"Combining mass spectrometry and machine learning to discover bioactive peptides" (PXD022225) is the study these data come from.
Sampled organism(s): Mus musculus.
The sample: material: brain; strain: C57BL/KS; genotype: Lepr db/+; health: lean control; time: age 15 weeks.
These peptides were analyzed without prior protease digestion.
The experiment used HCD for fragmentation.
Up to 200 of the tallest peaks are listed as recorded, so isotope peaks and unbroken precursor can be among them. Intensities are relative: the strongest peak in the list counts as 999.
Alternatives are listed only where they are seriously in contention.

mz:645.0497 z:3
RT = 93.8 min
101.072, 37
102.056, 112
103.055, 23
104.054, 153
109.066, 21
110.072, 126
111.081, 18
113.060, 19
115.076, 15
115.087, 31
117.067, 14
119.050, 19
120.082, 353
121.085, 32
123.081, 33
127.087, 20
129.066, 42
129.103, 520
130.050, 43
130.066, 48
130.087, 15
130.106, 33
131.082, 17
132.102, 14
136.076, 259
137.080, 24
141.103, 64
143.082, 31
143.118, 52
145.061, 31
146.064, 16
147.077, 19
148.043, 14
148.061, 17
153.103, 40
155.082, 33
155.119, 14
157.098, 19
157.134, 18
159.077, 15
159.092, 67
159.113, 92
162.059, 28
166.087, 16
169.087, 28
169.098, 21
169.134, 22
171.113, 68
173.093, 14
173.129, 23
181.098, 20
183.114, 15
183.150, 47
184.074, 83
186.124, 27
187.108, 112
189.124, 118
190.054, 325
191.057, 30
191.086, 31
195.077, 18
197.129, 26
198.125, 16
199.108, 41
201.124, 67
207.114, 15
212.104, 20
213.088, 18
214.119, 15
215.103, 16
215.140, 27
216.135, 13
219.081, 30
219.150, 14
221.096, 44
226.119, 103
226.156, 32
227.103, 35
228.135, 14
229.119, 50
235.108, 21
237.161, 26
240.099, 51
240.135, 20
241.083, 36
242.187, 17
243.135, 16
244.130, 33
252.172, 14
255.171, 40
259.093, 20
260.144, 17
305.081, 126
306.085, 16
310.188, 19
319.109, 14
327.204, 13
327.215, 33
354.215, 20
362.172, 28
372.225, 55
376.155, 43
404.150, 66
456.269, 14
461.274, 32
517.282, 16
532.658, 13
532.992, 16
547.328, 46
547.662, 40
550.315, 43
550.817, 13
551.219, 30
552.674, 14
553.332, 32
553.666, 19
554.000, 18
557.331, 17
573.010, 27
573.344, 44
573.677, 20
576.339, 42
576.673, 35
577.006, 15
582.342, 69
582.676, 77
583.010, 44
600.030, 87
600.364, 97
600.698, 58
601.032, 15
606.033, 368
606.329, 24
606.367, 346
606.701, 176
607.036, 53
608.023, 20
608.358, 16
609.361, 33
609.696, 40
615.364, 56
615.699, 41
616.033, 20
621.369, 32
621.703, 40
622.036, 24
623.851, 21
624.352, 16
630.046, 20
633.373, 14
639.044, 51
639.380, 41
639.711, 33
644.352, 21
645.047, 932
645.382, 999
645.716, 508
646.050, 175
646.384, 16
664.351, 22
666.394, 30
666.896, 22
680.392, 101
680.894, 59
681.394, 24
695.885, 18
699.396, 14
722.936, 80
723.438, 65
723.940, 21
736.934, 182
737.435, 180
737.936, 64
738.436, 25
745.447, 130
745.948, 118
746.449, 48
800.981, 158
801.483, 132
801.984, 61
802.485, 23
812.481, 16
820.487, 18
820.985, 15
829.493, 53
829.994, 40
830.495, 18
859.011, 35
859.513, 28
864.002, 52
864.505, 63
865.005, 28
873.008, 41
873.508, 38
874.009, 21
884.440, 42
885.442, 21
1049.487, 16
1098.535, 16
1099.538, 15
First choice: VARVWSLMRFLIKGSVA [firm, 99%]
Formula: C90H149N25O20S
Calculated monoisotopic mass: 1932.1131 Da
Precursor error: +7.3 ppm
Share of listed intensity explained: 45%
Bond coverage: 11 of 16
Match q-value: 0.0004
Observed mass: 1932.127 Da
Assigned peaks:
m/z 189.124: y2
m/z 461.274: y5
m/z 171.113: b2
m/z 327.215: b3
m/z 699.396: b6
m/z 812.481: b7
m/z 550.315: b9 2+
m/z 623.851: b10 2+
m/z 680.392: b11 2+
m/z 736.934: b12 2+
m/z 800.981: b13 2+
m/z 829.493: b14 2+
m/z 873.008: b15 2+
m/z 557.331: y6-NH3
m/z 609.361: y11-NH3 2+
m/z 153.103: b2-H2O
m/z 310.188: b3-NH3
m/z 820.487: b14-H2O 2+
m/z 864.002: b15-H2O 2+
m/z 143.118: a2
m/z 639.044: precursor-H2O 3+
m/z 645.047: precursor 3+
m/z 226.119: int. GSV-H2O
m/z 244.130: int. GSV
m/z 372.225: int. KGSV
m/z 104.054: immonium M
m/z 120.082: immonium F
m/z 159.092: immonium W
m/z 121.085: immonium F M+1
m/z 550.817: b9 2+ M+1
m/z 624.352: b10 2+ M+1
m/z 639.380: precursor-H2O 3+ M+1
m/z 639.711: precursor-H2O 3+ M+2
m/z 645.382: precursor 3+ M+1
m/z 645.716: precursor 3+ M+2
m/z 646.050: precursor 3+ M+3
m/z 680.894: b11 2+ M+1
m/z 681.394: b11 2+ M+2
m/z 737.435: b12 2+ M+1
m/z 737.936: b12 2+ M+2
m/z 738.436: b12 2+ M+3
m/z 801.483: b13 2+ M+1
m/z 801.984: b13 2+ M+2
m/z 802.485: b13 2+ M+3
m/z 820.985: b14-H2O 2+ M+1
m/z 829.994: b14 2+ M+1
m/z 830.495: b14 2+ M+2
m/z 864.505: b15-H2O 2+ M+1
m/z 865.005: b15-H2O 2+ M+2
m/z 873.508: b15 2+ M+1
m/z 874.009: b15 2+ M+2